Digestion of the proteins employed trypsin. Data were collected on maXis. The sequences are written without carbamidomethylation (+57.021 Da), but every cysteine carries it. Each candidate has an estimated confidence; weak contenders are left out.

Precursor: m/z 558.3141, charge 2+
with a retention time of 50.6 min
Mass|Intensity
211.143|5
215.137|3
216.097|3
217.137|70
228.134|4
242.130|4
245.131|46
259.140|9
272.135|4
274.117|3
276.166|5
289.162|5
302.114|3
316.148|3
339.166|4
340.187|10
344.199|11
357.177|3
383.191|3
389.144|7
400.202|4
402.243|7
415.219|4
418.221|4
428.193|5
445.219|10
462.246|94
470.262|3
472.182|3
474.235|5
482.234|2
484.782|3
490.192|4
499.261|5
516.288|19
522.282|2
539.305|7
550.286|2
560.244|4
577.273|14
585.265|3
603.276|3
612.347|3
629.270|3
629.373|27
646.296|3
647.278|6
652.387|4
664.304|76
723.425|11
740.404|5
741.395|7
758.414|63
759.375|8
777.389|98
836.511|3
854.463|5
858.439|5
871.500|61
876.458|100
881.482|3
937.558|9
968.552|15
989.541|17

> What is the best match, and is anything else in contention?
FPLELNLNR (prob. 99%)

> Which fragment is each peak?
ion	m/z
y2 +NR	289.162
y3 +L	402.243
y4 +N	516.288
y5 +L	629.373
y6 +E	758.414
y7 +L	871.500
y8 +P	968.552
y8++	484.782
b2 +FP	245.131
y2-NH3	272.135
y4-NH3	499.261
y5-NH3	612.347
y6-H2O	740.404
y6-NH3	741.395
a2	217.137
internal-ELN-H2O	339.166
internal-PLE	340.187
internal-ELN	357.177
internal-LELN	470.262

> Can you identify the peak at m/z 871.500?
m/z 871.500 is due to y7, that is, the last 7 residues (LELNLNR), charge 1+.

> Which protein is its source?
Ubiquitin carboxyl-terminal hydrolase 24 (UBP24, Q9FPS3), residues 472 to 480; it is shared, with other genes numbering 2.